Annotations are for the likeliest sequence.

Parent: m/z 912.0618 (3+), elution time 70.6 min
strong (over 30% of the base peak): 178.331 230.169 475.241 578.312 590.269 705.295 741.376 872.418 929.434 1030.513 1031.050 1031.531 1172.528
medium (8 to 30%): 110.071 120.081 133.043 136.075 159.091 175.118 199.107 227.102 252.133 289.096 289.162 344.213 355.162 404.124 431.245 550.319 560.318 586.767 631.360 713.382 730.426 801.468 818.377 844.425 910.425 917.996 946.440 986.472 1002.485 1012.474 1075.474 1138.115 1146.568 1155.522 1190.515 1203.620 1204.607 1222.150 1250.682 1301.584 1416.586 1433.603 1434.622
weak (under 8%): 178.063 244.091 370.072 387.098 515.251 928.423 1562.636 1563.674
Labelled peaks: 175.118 [y(1) +R] | 289.162 [y(2) +N] | 475.241 [y(3) +W] | 590.269 [y(4) +D] | 705.295 [y(5) +D] | 818.377 [y(6) +L] | 946.440 [y(7) +Q] | 1075.474 [y(8) +E] | 1172.528 [y(9) +P] | 586.767 [y(9)²⁺] | 1301.584 [y(10) +E] | 1416.586 [y(11) +D] | 344.213 [b(1) +(tmt)-N] | 431.245 [b(2) +S] | 578.312 [b(3) +F] | 741.376 [b(4) +Y] | 872.418 [b(5) +M] | 929.434 [b(6) +G] | 1190.515 [b(8) +TC(cam)] | 1433.603 [b(10) +QD] | 1562.636 [b(11) +E] | 928.423 [y(7)-H2O] | 1012.474 [b(7)-H2O] | 550.319 [a(3)] | 713.382 [a(4)] | 844.425 [a(5)] | 199.107 [int(EP-CO)] | 227.102 [int(EP)] | 244.091 [int(QD)] | 289.096 [int(C(cam)Q)] | 355.162 [int(PEQ)] | 404.124 [int(C(cam)QD)] | 120.081 [immonium F] | 133.043 [immonium C(cam)] | 136.075 [immonium Y] | 159.091 [immonium W] | 230.169 [tag ion]
Leading candidate: (tmt)-NSFYMGTC(cam)QDEPEQLDDWNR
Match confidence: confident, 99%
Chemical formula: C113[13C]4H169N30[15N]O41S2 | Explained intensity: 69% | Cleavages seen: 18 of 19 | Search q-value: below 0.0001 | Protein: Nuclear mitotic apparatus protein 1 (NUMA1, Q14980) | Neutral mass: 2733.164 Da

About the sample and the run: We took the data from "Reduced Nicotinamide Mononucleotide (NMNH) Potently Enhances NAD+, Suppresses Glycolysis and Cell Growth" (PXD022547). Organism: Homo sapiens. Experimental condition: material: cultured cells. Proteolysis was carried out with trypsin. Fragmentation by HCD; spectra measured on Orbitrap Fusion Lumos.